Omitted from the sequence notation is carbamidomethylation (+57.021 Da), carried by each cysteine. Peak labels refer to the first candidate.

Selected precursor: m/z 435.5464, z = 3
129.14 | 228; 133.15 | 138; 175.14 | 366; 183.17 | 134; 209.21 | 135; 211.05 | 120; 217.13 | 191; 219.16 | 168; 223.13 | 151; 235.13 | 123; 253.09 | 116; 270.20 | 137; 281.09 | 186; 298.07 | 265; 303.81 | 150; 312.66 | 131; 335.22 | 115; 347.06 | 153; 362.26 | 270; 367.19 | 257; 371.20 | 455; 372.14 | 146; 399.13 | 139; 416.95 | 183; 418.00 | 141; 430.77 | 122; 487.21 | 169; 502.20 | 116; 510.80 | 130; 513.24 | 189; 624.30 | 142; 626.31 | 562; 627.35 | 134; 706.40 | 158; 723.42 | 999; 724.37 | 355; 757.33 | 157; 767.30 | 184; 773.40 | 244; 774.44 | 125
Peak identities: 175.14: y1 | 362.26: y6++ | 399.13: y3 | 430.77: y7++ | 510.80: y8++ | 513.24: y4 | 626.31: y5 | 627.35: y5 M+1 | 723.42: y6 | 724.37: y6 M+1
ID: NGLCHPLNHSR
Confidence: near certain, 99%
Theoretical neutral mass: 1303.6204 Da
Precursor error: -2.3 ppm
Matched intensity: 39%
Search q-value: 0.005
Protein's organism: Homo sapiens
Order not shown by the fragments: N1-L3, H9-S10

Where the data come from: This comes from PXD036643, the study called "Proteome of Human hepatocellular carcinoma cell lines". In terms of species, the sample is from Homo sapiens. Sample conditions: run type: fraction series; strain: HCCLM3; material: cultured cells; health: hepatocellular carcinoma; medium: DMEM with 10% fetal bovine serum; extract: whole-cell lysate tryptic peptides, high-pH reversed-phase fractionated; fraction: 4. The protease used was trypsin. Data were collected with HCD fragmentation on Q Exactive HF. Low-resolution MS/MS; allow 0.5 m/z on fragment masses.